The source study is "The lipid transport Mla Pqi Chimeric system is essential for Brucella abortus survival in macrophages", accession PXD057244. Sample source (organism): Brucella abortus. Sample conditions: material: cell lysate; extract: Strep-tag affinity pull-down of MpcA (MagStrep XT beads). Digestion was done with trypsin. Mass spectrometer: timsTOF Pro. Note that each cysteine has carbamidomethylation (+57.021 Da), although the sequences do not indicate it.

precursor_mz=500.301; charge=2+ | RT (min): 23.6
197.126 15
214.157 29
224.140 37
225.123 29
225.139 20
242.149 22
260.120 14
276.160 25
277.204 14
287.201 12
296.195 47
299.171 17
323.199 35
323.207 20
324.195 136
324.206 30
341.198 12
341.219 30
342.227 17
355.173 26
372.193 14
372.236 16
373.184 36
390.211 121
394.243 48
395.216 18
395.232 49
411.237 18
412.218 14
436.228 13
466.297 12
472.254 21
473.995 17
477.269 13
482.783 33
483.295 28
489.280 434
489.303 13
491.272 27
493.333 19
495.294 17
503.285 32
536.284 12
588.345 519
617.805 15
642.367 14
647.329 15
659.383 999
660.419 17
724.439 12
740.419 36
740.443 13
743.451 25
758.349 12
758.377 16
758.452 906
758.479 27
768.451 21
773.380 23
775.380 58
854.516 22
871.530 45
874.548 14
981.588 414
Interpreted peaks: 390.21 (y3) | 489.28 (y4) | 588.35 (y5) | 659.38 (y6) | 758.45 (y7) | 871.53 (y8) | 242.15 (b2) | 341.22 (b3) | 724.44 (b7) | 372.19 (y3-H2O) | 373.18 (y3-NH3) | 472.25 (y4-NH3) | 642.37 (y6-NH3) | 740.44 (y7-H2O) | 854.52 (y8-NH3) | 224.14 (b2-H2O) | 225.12 (b2-NH3) | 323.21 (b3-H2O) | 324.20 (b3-NH3) | 394.24 (b4-H2O) | 395.23 (b4-NH3) | 214.16 (a2)
Assignment: QLVAVVNTR
Confidence in the match: firm, 99%
Modified residues: none
Chemical formula: C43H78N14O13
Matched intensity: 74%
Taxon: Brucella abortus
Neutral mass: 998.587 Da